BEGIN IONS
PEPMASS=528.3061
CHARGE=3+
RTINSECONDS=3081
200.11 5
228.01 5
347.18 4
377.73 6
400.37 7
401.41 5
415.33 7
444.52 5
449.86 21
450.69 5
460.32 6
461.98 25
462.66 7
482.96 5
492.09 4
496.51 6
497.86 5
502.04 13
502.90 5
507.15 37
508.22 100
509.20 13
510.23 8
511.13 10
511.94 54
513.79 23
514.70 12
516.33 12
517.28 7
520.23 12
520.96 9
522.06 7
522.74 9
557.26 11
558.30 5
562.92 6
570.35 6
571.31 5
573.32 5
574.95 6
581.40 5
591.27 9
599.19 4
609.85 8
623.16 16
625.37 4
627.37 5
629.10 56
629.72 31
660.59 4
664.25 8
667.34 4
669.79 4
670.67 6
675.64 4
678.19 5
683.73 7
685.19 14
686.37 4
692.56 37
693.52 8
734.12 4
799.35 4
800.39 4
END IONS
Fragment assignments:
y9²⁺ or b8²⁺ 513.79
y6 685.19
y5 or b4 557.26
y4 460.32
y3 347.18
b6 799.35
Proposed peptide: (cam)-KELEEIVQPIISK
Reliability: less likely
Other contenders: KELEE(cam)IVQPIISK (less likely)
Neutral mass: 1581.896 Da

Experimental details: Protease for the digest: trypsin. Spectra were acquired by CID fragmentation. MS2 resolution: low (0.5 m/z tolerance).